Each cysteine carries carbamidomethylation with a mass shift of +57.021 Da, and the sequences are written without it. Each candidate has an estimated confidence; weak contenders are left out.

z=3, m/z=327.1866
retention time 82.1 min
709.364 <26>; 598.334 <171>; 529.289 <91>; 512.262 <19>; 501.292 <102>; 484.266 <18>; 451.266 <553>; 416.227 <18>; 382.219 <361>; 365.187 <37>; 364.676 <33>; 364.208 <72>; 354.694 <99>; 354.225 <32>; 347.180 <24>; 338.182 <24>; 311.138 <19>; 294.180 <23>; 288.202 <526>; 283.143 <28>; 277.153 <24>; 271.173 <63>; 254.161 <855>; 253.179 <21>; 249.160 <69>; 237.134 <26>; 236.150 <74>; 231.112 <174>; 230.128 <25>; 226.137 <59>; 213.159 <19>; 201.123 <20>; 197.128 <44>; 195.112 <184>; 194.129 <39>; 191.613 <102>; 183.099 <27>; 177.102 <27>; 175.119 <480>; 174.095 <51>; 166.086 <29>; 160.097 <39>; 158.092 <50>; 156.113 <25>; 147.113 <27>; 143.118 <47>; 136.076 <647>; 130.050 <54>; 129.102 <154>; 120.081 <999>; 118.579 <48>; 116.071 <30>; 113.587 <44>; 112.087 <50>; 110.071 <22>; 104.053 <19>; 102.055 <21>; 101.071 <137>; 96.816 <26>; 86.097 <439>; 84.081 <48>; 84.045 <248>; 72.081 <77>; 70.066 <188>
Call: RPQFYIR
ID confidence: fairly confident, 95%
Elemental formula: C46H70N14O10; Theoretical neutral mass: 978.5399 Da; Error: -2.0 ppm; Intensity explained: 81%; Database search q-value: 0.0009; Observed mass: 978.538 Da
Labelled peaks:
120.081  Imm-F
254.161  b2
136.076  Imm-Y
451.266  y3
288.202  y2
175.119  y1
86.097  Imm-L/I
382.219  b3
84.045  Imm-Q-NH3
70.066  Imm-P
598.334  y4
101.071  Imm-Q
191.613  b3++
501.292  a4
529.289  b4
236.150  b2-H2O
364.208  b3-H2O
249.160  YI-CO internal
271.173  y2-NH3
226.137  y3++
112.087  Imm-R-NH3
158.092  y1-NH3
118.579  b2-H2O++
354.225  a3
283.143  FY-CO internal
183.099  b3-NH3++
237.134  b2-NH3
709.364  y5-NH3
277.153  YI internal
512.262  b4-NH3
311.138  FY internal

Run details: Sample details: organism: Synechococcus; treatment: cyanophage infection. The peptides result from digestion with trypsin. Instrument: Q Exactive, HCD.